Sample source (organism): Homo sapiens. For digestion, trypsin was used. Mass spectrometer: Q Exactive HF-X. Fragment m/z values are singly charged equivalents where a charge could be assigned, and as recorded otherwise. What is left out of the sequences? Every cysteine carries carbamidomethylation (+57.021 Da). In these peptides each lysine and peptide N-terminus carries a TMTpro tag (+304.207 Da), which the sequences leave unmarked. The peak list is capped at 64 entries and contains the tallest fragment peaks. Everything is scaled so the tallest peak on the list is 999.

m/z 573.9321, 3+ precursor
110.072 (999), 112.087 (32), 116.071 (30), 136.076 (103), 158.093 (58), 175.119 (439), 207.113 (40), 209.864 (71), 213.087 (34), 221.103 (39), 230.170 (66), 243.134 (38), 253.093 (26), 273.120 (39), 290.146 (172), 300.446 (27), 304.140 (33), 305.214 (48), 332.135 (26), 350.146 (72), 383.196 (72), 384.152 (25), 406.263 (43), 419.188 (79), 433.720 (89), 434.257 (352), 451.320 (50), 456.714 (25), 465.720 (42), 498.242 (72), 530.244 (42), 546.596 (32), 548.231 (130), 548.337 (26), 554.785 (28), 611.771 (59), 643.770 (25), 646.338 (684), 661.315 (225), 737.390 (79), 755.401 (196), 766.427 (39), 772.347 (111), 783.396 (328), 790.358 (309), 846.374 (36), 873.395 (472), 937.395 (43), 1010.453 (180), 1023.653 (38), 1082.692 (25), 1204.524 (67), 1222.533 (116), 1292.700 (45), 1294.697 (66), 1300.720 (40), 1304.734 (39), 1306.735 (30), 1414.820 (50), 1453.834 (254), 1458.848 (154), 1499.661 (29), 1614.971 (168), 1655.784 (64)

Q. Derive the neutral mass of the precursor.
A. 1718.774 Da, from (m/z − 1.00728) × 3.

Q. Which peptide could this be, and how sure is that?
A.
#1 EPDHM(+15.99)ELEEDR: very strong, 99%

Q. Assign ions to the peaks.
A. Imm-H at 110.072, b3 at 646.338, y7-CH4SO at 873.395, y1 at 175.119, b1 at 434.257, b4 at 783.396, y6 at 790.358, y5 at 661.315, a4 at 755.401, y8-CH4SO at 1010.453, y2 at 290.146, y4 at 548.231, y10-CH4SO at 1222.533, y6-H2O at 772.347, y3 at 419.188, internal PDH at 350.146, b4-H2O²⁺ at 383.196, y10-CH4SO²⁺ at 611.771, y1-NH3 at 158.093, cleaved tag at 305.214, a1 at 406.263, y7 at 937.395, b5²⁺ at 465.720, b6²⁺ at 530.244, y2-NH3 at 273.120, internal EL at 243.134, internal PD at 213.087, Imm-R-NH3 at 112.087, internal DH at 253.093, b5-H2O²⁺ at 456.714, y10²⁺ at 643.770